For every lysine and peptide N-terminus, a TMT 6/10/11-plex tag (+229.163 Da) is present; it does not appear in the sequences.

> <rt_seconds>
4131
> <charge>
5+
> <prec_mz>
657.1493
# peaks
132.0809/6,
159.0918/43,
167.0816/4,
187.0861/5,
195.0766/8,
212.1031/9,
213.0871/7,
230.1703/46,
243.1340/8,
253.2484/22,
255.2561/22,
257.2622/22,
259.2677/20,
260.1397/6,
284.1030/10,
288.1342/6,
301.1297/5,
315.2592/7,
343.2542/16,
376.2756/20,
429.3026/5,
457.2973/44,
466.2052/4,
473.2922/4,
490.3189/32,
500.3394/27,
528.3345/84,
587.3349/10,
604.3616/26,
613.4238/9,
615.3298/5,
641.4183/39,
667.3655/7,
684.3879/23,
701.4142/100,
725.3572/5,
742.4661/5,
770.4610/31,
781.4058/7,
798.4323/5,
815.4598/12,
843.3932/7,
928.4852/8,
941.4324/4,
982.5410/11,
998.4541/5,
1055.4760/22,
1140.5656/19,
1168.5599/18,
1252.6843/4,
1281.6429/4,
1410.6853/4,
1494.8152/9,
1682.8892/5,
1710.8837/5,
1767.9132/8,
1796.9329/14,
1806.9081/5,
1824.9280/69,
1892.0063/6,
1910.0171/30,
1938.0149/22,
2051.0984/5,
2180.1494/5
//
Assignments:
159.0918  W immonium
212.1031  int. NP
213.0871  int. PD
230.1703  whole tag
243.1340  int. LE
260.1397  int. TW-CO
288.1342  int. TW
301.1297  int. WN
315.2592  a1
343.2542  b1
376.2756  y1
429.3026  a2
457.2973  b2
473.2922  y2-NH3
490.3189  y2
500.3394  a3
528.3345  b3
587.3349  y3-NH3
604.3616  y3
613.4238  a4
641.4183  b4
684.3879  y4-NH3
701.4142  y4
725.3572  int. PDNRIE
742.4661  a5
770.4610  b5
798.4323  y5-NH3
815.4598  y5
982.5410  b7
1252.6843  b9
1494.8152  b11
1682.8892  a13
1710.8837  b13
1767.9132  b14
1796.9329  a15
1806.9081  b15-H2O
1824.9280  b15
1910.0171  a16
1938.0149  b16
2051.0984  b17
2180.1494  b18
Best hit: LNALEPDNRIESEGGLIETWNPNNK
How sure: confident, 99%
Elemental formula: C137[13C]8H231N37[15N]2O47
Matched intensity: 78%
Backbone bonds with an ion: 19 of 24
Protein: Legumin A2 (LEGA2, P15838)
Protein positions: 37-61
Taxon: Pisum sativum
Measured neutral mass: 3280.710 Da
Order not shown by the fragments: P6-D7, N8-R9, I10-E11, S12-E13, T19-W20

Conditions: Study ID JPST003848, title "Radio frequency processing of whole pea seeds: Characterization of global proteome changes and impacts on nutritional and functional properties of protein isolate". The material is from Lathyrus oleraceus subsp. oleraceus. Sample details: material: seed protein isolate. Digest: trypsin. Instrument = Q Exactive.